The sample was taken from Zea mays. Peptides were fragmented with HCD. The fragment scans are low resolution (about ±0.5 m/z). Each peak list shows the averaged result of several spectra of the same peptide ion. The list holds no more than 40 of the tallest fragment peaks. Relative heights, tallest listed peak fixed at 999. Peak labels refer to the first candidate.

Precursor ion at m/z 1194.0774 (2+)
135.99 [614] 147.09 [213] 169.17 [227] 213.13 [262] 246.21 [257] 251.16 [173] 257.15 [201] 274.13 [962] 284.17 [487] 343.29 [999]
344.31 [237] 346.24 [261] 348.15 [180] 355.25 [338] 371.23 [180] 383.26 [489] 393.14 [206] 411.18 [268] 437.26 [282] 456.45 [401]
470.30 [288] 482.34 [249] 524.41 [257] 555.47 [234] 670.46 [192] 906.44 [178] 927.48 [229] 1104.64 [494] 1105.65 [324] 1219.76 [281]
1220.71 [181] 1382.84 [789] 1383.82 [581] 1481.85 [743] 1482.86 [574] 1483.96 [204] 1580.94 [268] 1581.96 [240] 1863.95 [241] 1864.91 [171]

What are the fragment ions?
{"y1": 147.09, "y3": 343.29, "y4": 456.45, "y5": 555.47, "y6": 670.46, "y10": 1104.64, "y11": 1219.76, "y12": 1382.84, "y13": 1481.85, "y14": 1580.94, "y17": 1863.95, "b2": 274.13, "b3": 437.26, "b4": 524.41, "b8": 906.44, "b2-NH3": 257.15, "y2 or a2": 246.21, "Imm-Y": 135.99, "y10 iso1": 1105.65, "y11 iso1": 1220.71, "y12 iso1": 1383.82, "y13 iso1": 1482.86, "y14 iso1": 1581.96, "y17 iso1": 1864.91}

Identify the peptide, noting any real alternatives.
LC[Carbamidomethyl]YSPDAVVYDGTFEDVLPVK
Reliability: confident

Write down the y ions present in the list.
y1, y3, y4, y5, y6, y10, y11, y12, y13, y14 and y17.